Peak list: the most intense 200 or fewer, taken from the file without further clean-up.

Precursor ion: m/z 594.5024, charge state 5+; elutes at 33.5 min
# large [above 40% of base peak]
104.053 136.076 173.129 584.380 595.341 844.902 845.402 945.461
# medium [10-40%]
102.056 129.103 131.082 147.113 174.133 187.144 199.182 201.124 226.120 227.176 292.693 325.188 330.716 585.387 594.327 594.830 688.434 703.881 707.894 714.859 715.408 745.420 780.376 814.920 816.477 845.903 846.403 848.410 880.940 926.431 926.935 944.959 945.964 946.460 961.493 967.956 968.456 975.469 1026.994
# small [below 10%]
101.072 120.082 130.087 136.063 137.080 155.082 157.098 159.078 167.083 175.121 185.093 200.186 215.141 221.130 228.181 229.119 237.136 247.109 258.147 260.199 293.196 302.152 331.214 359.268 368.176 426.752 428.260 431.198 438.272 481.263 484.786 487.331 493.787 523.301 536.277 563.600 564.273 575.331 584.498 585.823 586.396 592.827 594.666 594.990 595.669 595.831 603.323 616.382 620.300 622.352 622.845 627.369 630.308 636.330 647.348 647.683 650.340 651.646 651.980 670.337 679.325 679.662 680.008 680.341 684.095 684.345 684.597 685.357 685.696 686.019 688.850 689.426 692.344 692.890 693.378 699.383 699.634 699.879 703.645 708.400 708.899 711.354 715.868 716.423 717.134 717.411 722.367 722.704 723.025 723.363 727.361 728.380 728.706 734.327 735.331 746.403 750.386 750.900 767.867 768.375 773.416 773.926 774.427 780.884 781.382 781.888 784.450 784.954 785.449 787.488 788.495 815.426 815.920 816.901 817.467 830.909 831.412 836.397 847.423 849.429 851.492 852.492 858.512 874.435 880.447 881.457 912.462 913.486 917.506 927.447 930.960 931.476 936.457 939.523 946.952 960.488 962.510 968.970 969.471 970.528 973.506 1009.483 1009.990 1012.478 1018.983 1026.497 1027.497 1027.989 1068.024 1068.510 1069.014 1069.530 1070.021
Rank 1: SLGPFEPHRLHLDEMEYTTMPQVLK - 0.99
Modifications: none
Elemental formula: C133H206N34O39S2
Calculated mass: 2967.4623 Da
Explained intensity: 44%
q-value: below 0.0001
Protein: Fructose-1,6-bisphosphate aldolase/phosphatase (fbp, A0A1M6EZI1)
Position in protein: 330-354
Neutral mass: 2967.476 Da
Order taken from the database: S1-L2, P4-P7, H8-H11
Fragment annotation:
a2: 173.13
y5: 584.38
imm Y: 136.08
b16 2+ isotope: 945.46
imm M: 104.05
b16 2+: 944.96
y5 isotope: 585.39
b2: 201.12
b16 2+ 2nd isotope: 945.96
y7: 816.48
y6: 715.41
y5 2+: 292.69
internal PQV: 325.19
imm E: 102.06
internal PQ: 226.12
y1-H2O: 129.10
b17 2+ isotope: 1026.99
y1: 147.11
b16 2+ 3rd isotope: 946.46
a2 isotope: 174.13
b14 2+: 814.92
b18-NH3 2+: 1068.51
internal PQVL: 438.27
b15 2+: 880.45
b14 2+ isotope: 815.43
b18-H2O 2+: 1068.02
b18-NH3 2+ isotope: 1069.01
b17 2+: 1026.50
b7: 728.38
imm F: 120.08
b8-H2O: 847.42
b16 3+: 630.31
y1-NH3: 130.09
b14 2+ 2nd isotope: 815.92
y3: 359.27
y5 2+ isotope: 293.20
b12 2+: 692.89
imm Q: 101.07
b17 2+ 2nd isotope: 1027.50
imm Y isotope: 137.08
b13 2+: 750.39
y4: 487.33
y8: 917.51
internal GP: 155.08
b3: 258.15
y2: 260.20
internal LD: 229.12
internal GPFE: 431.20
b11 2+: 636.33
y14 2+: 849.43
internal GPF: 302.15
b16-NH3 2+: 936.46

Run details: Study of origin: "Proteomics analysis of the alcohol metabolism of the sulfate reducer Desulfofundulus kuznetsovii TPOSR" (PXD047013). The sample is from Desulfofundulus sp. TPOSR. Experimental condition: strain: TPOSR (DSM 110707); genome: GCF_011393055.1; material: cells; treatment: lactate (20 mM) as electron donor; time: mid-exponential phase. Cleaved with trypsin. Recorded with HCD fragmentation (instrument: Orbitrap Exploris 480).